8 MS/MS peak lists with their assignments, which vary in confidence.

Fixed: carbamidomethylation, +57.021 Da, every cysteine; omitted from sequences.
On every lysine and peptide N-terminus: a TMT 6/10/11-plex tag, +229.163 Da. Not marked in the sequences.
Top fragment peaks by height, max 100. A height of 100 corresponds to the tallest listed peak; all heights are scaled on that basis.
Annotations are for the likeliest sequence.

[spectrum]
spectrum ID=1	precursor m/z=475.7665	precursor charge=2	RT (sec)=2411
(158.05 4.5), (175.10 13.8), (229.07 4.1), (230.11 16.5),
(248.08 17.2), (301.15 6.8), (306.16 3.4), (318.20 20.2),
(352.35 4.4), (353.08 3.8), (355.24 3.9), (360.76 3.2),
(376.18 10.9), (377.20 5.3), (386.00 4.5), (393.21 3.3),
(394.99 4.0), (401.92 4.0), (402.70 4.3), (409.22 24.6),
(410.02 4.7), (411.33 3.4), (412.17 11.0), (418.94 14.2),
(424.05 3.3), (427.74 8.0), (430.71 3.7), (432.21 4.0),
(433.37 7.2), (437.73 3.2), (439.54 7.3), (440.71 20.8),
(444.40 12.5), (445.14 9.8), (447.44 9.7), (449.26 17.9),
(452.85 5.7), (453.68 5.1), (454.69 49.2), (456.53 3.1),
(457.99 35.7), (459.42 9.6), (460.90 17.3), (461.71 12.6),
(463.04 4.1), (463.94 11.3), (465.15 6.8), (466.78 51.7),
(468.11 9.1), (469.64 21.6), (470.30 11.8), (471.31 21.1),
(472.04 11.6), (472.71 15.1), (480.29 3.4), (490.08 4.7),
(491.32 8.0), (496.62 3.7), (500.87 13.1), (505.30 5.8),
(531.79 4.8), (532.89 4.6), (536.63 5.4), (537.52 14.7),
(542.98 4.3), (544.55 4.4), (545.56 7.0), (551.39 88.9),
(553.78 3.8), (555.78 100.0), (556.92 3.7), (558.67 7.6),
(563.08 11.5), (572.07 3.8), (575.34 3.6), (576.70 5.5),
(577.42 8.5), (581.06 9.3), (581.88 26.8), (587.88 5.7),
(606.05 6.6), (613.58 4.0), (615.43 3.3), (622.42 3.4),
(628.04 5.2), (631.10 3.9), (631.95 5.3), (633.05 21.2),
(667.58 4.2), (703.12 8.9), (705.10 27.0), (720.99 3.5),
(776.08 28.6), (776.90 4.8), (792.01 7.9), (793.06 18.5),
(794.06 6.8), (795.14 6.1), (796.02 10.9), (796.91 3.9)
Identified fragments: none made
Call: no reliable match
Neutral mass: 949.518 Da

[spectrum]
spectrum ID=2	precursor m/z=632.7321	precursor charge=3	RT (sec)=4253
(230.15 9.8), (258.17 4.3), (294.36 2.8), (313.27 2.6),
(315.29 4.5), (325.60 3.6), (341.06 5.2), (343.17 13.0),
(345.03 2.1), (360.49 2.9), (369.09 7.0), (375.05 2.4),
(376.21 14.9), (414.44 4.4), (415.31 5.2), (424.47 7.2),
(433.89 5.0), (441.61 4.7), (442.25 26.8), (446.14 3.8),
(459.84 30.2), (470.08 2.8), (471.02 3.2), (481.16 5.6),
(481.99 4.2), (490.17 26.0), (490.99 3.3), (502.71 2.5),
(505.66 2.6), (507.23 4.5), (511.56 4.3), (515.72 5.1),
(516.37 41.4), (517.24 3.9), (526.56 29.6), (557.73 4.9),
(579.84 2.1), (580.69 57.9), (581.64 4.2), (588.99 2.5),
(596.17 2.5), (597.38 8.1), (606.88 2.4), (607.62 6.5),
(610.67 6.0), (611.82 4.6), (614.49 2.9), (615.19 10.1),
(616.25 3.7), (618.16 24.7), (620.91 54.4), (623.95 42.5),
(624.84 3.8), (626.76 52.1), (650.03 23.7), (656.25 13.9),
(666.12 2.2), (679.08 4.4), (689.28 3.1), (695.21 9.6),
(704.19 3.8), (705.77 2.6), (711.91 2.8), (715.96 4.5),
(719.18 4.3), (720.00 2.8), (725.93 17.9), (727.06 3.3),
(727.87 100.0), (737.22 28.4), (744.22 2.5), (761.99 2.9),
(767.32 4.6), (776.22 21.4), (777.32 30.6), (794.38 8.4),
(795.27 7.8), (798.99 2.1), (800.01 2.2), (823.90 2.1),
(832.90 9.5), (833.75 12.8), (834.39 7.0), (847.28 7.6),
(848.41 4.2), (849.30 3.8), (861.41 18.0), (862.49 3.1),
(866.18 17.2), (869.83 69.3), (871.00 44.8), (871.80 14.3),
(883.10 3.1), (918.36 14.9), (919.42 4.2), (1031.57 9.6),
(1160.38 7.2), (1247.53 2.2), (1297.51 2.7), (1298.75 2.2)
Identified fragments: y(3) +IGR (345.03), y(4) +T (446.14), y(6) +PI (656.25), y(7)^2 +K (507.23), y(11)^2 (727.87), y(12)^2 +V (777.32), b(1) +L (343.17), b(7)^2 (620.91), b(9)^2 +PI (725.93), b(10)^2 +T (776.22), b(11)^2 +I (832.90), b(12)^2 +G (861.41), a(1) (315.29), b(2) or b(6)^2 (442.25), precursor-18^3 (626.76)
Call: LVPGWTKPITIGR, 0.95
Modified residues: only the fixed ones
Elemental formula: C84[13C]8H152N20[15N]2O20
Precursor mass error: -0.9 ppm
Bonds covered: 8 of 12
Neutral mass: 1895.174 Da

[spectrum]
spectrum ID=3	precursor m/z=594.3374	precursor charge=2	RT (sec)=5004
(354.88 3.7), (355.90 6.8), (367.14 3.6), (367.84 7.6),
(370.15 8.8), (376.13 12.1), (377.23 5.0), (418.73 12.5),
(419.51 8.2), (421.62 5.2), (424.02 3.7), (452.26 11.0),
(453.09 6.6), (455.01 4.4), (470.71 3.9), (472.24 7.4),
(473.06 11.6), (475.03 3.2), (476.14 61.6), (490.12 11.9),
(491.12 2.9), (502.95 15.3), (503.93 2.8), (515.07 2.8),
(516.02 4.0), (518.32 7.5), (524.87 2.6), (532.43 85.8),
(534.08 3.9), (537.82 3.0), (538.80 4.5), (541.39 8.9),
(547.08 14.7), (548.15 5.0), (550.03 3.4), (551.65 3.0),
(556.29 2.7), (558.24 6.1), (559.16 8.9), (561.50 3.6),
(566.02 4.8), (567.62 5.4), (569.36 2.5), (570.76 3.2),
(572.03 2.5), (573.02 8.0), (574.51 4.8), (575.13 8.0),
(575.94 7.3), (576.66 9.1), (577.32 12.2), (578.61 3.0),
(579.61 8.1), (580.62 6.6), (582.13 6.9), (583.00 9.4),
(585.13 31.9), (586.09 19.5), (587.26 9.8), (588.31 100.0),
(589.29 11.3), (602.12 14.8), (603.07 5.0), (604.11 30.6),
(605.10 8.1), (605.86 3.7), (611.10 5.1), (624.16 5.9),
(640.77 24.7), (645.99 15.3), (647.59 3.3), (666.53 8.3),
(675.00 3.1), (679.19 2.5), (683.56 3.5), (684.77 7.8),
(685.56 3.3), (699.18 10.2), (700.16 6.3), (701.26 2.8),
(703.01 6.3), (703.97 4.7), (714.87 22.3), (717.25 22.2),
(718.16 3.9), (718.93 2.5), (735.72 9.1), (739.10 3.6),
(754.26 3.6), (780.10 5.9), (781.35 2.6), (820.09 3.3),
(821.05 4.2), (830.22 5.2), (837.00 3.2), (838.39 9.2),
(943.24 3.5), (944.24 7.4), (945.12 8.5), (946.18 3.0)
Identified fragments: none made
Call: no confident match
Neutral mass: 1186.660 Da

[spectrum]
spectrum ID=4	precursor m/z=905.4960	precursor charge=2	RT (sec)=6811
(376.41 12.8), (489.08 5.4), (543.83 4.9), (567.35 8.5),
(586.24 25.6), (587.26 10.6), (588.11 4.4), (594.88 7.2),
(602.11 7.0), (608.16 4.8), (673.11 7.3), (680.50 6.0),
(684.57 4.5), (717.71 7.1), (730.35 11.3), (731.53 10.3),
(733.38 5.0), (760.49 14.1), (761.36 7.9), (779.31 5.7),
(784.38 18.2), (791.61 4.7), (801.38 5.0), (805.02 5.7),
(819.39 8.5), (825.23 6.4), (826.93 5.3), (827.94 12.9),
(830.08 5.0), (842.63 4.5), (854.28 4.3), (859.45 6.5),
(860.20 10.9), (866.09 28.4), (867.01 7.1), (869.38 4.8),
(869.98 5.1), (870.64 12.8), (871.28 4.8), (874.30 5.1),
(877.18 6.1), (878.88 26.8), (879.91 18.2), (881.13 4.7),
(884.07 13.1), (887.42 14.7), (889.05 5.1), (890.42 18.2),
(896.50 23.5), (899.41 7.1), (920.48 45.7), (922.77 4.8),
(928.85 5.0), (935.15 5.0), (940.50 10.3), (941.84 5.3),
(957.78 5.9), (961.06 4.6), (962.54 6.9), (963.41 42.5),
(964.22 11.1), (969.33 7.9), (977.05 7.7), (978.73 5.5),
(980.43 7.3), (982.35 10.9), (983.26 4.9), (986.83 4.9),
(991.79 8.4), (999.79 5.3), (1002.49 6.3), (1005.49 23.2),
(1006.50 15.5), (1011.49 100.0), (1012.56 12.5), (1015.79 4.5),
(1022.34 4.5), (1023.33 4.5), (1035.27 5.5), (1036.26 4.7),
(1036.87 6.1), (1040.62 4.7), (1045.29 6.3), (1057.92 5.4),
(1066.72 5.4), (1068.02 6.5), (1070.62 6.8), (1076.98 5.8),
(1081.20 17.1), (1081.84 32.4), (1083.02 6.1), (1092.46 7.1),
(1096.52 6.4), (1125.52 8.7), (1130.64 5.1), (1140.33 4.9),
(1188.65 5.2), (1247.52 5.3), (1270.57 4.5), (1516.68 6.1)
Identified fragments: none made
Call: no peptide assigned
Neutral mass: 1808.977 Da

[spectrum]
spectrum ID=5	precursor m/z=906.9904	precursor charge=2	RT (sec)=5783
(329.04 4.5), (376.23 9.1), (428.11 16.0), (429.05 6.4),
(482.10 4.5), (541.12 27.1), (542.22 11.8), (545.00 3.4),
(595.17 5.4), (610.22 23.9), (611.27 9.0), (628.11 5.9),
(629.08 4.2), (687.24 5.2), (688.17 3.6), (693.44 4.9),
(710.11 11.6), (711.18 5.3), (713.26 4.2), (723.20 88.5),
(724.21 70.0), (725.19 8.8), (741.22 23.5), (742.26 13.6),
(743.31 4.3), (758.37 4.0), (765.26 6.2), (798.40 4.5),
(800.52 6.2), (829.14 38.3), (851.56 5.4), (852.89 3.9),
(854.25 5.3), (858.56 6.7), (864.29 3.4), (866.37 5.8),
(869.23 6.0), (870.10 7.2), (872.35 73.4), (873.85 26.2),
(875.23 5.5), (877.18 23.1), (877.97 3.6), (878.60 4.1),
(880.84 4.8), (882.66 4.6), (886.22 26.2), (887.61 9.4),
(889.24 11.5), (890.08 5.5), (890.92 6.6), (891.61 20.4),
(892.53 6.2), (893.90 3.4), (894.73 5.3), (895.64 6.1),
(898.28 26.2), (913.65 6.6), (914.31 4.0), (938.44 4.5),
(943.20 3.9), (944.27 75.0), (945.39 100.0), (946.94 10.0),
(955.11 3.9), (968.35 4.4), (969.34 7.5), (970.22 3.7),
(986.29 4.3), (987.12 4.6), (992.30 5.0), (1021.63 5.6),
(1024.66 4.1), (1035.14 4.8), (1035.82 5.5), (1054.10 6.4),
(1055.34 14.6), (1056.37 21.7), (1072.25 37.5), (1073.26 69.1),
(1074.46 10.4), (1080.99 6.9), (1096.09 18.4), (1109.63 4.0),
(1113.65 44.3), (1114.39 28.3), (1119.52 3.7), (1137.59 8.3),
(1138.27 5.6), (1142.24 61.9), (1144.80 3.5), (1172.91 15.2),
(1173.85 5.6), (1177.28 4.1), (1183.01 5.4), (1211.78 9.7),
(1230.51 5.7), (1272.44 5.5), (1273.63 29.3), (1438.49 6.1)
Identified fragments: none made
Call: not identified
Neutral mass: 1811.966 Da

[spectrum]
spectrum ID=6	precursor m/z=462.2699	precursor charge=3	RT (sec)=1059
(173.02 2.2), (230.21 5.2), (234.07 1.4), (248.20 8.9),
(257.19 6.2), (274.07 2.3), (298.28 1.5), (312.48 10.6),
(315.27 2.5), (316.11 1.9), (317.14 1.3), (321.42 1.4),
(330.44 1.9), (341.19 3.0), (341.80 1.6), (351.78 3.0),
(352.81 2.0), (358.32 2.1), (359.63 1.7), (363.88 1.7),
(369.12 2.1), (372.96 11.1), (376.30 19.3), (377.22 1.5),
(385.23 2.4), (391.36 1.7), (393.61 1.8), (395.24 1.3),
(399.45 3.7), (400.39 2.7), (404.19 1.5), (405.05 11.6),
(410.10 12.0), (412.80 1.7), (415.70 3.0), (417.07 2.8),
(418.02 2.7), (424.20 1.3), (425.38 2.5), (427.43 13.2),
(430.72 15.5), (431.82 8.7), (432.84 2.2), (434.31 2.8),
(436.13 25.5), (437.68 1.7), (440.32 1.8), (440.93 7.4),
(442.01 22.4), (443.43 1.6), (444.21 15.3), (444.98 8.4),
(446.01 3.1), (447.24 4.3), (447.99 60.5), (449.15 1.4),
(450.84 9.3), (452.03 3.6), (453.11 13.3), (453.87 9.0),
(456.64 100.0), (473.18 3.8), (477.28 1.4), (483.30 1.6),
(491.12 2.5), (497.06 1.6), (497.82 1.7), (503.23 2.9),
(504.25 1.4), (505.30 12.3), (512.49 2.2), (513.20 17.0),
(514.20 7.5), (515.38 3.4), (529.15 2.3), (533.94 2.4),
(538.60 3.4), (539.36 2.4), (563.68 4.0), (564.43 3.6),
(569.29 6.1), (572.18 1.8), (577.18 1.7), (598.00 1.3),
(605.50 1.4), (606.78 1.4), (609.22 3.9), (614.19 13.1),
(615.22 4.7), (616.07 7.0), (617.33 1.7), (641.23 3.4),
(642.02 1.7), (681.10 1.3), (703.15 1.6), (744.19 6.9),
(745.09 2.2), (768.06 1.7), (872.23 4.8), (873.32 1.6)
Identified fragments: none made
Call: unknown
Neutral mass: 1383.788 Da

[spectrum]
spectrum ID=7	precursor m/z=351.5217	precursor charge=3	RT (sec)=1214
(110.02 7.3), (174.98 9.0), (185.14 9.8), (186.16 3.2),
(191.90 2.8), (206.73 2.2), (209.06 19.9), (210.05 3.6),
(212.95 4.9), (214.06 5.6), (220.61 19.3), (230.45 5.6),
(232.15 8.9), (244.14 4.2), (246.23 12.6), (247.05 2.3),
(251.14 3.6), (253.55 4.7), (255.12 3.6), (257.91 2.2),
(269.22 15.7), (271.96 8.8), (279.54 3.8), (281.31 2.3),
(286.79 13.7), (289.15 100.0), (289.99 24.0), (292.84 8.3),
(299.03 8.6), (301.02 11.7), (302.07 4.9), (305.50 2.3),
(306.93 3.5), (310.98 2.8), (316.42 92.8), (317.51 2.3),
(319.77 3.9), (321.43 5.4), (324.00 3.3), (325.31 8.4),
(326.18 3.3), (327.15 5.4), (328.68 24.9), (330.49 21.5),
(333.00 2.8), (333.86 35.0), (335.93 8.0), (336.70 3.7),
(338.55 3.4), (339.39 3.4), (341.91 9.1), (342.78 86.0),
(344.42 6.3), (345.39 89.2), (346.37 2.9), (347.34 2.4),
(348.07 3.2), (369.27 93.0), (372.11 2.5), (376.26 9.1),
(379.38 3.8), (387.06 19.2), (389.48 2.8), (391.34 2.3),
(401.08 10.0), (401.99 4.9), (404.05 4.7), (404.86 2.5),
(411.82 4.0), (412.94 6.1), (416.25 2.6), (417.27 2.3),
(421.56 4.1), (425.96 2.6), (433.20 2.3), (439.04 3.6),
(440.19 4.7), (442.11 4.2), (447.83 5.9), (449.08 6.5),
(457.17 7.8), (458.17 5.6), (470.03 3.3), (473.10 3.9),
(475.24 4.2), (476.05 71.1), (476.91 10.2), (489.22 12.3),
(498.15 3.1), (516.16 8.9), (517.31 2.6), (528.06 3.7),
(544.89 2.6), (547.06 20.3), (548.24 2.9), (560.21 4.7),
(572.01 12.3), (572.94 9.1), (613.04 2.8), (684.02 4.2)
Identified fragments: y(1) +R (174.98), y(2) +P (271.96), y(3) +P (369.27), y(3)^2 (185.14), y(5)^2 +AH (289.15), b(2) +MD (476.05), b(3) +A (547.06), b(4)^2 +H (342.78), precursor-18^3 (345.39), immonium H (110.02), b(2) M+1 (476.91), b(3) M+1 (548.24)
Call: MDAHPPR, 0.70 or something else, 0.30
Neutral mass: 1051.543 Da

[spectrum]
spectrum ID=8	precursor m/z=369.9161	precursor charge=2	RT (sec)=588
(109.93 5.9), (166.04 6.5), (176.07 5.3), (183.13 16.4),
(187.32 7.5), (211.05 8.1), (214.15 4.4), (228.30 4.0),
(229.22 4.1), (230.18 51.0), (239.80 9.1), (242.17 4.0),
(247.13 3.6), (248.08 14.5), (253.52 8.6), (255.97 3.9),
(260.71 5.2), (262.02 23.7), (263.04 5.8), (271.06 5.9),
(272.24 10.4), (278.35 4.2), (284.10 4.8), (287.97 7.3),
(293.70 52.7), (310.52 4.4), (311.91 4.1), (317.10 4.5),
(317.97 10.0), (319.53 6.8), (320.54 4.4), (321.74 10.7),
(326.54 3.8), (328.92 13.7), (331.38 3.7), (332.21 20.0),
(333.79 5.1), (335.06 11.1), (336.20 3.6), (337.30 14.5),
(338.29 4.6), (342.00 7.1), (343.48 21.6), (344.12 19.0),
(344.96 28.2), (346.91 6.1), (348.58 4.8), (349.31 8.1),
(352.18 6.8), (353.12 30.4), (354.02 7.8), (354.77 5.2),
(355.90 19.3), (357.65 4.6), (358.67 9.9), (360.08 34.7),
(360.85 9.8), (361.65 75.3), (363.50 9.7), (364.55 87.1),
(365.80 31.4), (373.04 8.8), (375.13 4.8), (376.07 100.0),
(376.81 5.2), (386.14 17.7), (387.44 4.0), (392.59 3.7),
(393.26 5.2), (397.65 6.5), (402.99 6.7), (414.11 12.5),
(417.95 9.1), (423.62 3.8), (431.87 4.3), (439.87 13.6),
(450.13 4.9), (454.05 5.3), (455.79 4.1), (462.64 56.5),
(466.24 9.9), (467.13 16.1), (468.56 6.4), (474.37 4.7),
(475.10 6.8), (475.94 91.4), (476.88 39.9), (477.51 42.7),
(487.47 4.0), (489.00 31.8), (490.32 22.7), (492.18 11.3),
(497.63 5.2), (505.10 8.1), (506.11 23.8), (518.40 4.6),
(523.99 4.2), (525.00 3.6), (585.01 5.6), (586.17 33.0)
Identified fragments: none made
Call: unassigned
Neutral mass: 737.818 Da

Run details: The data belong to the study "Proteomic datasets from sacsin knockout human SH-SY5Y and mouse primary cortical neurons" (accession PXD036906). The sample was obtained from Mus musculus. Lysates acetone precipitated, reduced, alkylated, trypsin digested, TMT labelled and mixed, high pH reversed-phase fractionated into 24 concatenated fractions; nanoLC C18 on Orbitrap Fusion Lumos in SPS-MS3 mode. Peptides were generated by digestion with trypsin. The method of fragmentation was CID. The fragment scans are low resolution (about ±0.5 m/z).